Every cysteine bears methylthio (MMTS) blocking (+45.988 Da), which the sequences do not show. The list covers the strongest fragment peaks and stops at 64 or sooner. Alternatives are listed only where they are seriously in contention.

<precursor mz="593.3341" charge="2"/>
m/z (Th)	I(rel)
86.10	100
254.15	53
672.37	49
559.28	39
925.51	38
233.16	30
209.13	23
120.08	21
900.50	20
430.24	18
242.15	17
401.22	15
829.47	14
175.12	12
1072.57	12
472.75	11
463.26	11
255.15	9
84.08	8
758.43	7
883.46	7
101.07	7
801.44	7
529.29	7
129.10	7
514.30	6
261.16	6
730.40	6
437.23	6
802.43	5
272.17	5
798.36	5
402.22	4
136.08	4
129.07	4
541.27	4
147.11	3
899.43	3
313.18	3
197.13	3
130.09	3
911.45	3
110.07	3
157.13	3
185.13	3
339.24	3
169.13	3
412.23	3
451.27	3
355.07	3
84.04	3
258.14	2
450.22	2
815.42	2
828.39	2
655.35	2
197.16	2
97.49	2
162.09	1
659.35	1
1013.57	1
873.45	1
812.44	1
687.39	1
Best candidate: KINASELASPR, probability 75% or KINASLEASPR, probability 20%
Neutral mass: 1184.654 Da
Ion assignments (first sequence): {"imm. L/I": 86.10, "y(6)": 672.37, "y(4)": 430.24, "y(1)": 175.12, "y(9)^2": 472.75, "y(2)-17": 255.15, "imm. K-17": 84.08, "y(10)^2": 529.29, "b(5)": 514.30, "y(2)": 272.17, "y(4)-18": 412.23, "imm. E-18": 84.04, "y(6)-17": 655.35}

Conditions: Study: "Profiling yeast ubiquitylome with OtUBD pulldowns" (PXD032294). Taxon: Saccharomyces cerevisiae. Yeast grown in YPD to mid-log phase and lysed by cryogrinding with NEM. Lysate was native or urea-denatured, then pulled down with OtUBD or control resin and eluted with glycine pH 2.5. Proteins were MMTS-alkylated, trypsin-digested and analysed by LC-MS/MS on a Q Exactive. The sample: material: whole cell lysate, affinity pulldown eluate; medium: YPD; time: mid-exponential phase. Protease used: trypsin. Recorded on Q Exactive.